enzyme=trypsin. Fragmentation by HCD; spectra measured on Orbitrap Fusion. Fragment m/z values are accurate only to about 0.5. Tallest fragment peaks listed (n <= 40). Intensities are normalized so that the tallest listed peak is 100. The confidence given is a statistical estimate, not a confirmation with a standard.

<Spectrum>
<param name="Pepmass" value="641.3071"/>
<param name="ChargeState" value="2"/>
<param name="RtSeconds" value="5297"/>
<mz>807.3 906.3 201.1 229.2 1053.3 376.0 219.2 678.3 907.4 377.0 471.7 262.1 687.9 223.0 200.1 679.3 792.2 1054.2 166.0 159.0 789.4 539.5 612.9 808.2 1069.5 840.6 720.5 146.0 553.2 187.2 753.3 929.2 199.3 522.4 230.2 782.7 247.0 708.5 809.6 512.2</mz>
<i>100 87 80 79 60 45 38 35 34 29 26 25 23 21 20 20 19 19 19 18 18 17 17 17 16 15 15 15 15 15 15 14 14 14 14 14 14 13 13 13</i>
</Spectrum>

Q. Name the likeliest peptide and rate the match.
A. DLFVEGMLDDK (0.99)

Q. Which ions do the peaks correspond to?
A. y7 = 807.3 | y8 = 906.3 | a2 = 201.1 | b2 = 229.2 | y9 = 1053.3 | b3 = 376.0 | y6 = 678.3 | y8 13C = 907.4 | y2 = 262.1 | y6 13C = 679.3 | b7 = 792.2 | y9 13C = 1054.2 | y7 13C = 808.2

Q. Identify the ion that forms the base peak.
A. At m/z 807.3: y7, corresponding to the last 7 residues (EGMLDDK), charge 1+.